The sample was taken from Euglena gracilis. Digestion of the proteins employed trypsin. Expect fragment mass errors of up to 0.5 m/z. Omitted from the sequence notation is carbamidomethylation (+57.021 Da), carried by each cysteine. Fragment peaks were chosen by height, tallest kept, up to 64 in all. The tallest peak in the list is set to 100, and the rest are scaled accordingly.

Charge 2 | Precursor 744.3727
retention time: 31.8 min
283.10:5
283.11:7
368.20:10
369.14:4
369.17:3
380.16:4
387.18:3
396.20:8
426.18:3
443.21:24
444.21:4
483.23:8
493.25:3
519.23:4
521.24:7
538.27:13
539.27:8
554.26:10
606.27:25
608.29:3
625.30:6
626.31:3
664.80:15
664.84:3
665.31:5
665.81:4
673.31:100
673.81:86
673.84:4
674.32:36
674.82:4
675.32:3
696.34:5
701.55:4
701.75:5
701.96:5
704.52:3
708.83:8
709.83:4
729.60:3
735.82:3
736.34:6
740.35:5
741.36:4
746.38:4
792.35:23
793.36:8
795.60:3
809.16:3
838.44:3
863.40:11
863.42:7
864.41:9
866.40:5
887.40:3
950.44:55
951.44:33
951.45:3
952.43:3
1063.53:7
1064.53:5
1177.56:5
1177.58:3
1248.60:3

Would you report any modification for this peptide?
No, none to report.

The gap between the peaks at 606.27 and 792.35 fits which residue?
The gap amounts to 186.08; the matching residue is tryptophan (W) at residue mass 186.08.

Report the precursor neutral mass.
1486.731 Da, from (m/z − 1.00728) × 2.

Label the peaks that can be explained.
mz,ion
443.21,y4
606.27,y5 +Y
792.35,y6 +W
863.40,y7 +A
950.44,y8 +S
1063.53,y9 +L
1177.56,y10 +N
1248.60,y11 +A
673.31,y12^2+ +P
708.83,y13^2+ +A
538.27,b6
625.30,b7 +S
696.34,b8 +A
368.20,y3-H2O
426.18,y4-NH3
521.24,b6-NH3
608.29,b7-NH3
283.11,a4
664.80,y12-H2O^2+ or y12-NH3^2+
444.21,y4 isotope
626.31,b7 isotope
793.36,y6 isotope
951.44,y8 isotope
1064.53,y9 isotope

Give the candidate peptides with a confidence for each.
AAPANLSAWYGPNR (prob. 99%)

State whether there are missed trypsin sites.
Missed cleavages: none.